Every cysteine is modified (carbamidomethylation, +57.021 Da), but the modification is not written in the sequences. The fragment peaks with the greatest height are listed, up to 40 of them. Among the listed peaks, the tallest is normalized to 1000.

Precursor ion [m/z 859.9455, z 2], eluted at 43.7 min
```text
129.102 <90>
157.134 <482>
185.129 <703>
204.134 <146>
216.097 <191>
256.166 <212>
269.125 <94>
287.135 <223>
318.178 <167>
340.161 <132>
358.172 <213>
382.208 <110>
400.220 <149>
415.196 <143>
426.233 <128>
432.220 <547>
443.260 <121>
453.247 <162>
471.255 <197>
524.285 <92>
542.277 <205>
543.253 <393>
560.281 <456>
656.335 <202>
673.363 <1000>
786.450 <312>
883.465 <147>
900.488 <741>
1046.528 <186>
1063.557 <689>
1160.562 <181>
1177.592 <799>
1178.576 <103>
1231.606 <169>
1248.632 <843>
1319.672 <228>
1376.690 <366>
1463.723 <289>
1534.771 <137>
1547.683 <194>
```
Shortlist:
1) ALASGAANYNILQNNGK: 0.99
Elemental formula: C73H119N23O25 | Error: +1.0 ppm | Share of listed intensity explained: 91% | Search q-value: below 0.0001 | Protein match: Adenosine 5'-monophosphoramidase HNT1 (SMACR_05912, A0A8S9A0D2) | Observed mass: 1717.876 Da | Cleavage: one end was not made by the enzyme
Matched peaks:
  129.10 y1-H2O
  157.13 a2
  185.13 b2
  204.13 y2
  216.10 internal ASG
  256.17 b3
  287.14 internal ASGA
  318.18 y3
  382.21 b5-H2O
  400.22 b5
  415.20 y4-NH3
  432.22 y4
  443.26 a6
  453.25 b6-H2O
  471.26 b6
  524.29 b7-H2O
  543.25 y5-NH3
  560.28 y5
  656.34 b8
  673.36 y6
  786.45 y7
  883.47 y8-NH3
  900.49 y8
  1046.53 b11
  1063.56 y9
  1160.56 y10-NH3
  1177.59 y10
  1231.61 y11-NH3
  1248.63 y11
  1319.67 y12
  1376.69 y13
  1463.72 y14
  1534.77 y15

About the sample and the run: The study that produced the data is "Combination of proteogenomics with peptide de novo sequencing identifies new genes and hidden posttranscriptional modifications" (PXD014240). Species of origin: Sordaria macrospora. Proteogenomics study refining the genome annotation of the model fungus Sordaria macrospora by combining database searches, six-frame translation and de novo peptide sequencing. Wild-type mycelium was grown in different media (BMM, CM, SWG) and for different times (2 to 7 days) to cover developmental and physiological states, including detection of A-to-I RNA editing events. Sample details: strain: R19027 (wild type); genotype: wild type; genome: PRJNA391581; material: mycelium; time: 7 days; medium: BMM liquid medium; method: trypsin digestion, pH 8. The peptides come from proteins digested with trypsin.